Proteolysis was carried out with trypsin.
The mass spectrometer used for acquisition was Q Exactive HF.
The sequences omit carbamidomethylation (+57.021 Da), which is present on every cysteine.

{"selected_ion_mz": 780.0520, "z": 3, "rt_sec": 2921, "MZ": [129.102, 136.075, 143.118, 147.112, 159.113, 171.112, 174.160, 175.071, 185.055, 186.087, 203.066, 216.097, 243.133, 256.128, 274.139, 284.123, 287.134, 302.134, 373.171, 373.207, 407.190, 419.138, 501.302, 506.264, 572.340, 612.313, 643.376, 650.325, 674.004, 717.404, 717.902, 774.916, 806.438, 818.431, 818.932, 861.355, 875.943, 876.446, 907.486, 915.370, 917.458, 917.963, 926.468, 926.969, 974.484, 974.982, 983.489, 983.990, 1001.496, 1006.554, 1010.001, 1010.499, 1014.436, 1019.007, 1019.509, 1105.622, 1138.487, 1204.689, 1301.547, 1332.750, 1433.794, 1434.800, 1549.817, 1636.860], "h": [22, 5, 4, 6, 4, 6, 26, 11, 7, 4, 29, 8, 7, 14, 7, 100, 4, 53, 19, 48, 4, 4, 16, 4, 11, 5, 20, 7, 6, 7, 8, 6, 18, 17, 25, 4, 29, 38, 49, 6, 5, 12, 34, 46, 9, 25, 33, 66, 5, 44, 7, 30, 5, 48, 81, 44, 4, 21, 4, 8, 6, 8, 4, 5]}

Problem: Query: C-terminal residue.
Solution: That is lysine (K).

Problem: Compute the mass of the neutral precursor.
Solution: The value is 2337.134 Da, the product of (m/z − 1.00728) and 3.

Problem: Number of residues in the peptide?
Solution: The peptide is 22 residues long.

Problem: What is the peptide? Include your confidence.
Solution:
  DSVANTDSDTQVVVTYAAKPEK - 99%

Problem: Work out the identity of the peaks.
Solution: y1-H2O = 129.102; Imm-Y = 136.075; VA-CO internal = 143.118; y1 = 147.112; VA internal = 171.112; a2 = 175.071; b2-H2O = 185.055; AN internal = 186.087; b2 = 203.066; NT internal = 216.097; a3 = 274.139; b3-H2O = 284.123; ANT internal = 287.134; b3 = 302.134; b4 = 373.171; y3 = 373.207; TYAA internal = 407.190; TDSD internal = 419.138; y4 = 501.302; y5 = 572.340; y6 = 643.376; y13(2+) = 717.404; y13(2+) 13C = 717.902; y14(2+) = 774.916; y7 = 806.438; y15(2+) = 818.431; y15(2+) 13C = 818.932; y16(2+) = 875.943; y16(2+) 13C = 876.446; y8 = 907.486; y17-H2O(2+) = 917.458; y17-NH3(2+) = 917.963; y17(2+) = 926.468; y17(2+) 13C = 926.969; y18-NH3(2+) = 974.982; y9 = 1006.554; y19-H2O(2+) = 1010.001; y19-NH3(2+) = 1010.499; y19(2+) = 1019.007; y19(2+) 13C = 1019.509; y10 = 1105.622; y11 = 1204.689; y12 = 1332.750; y13 = 1433.794; y13 13C = 1434.800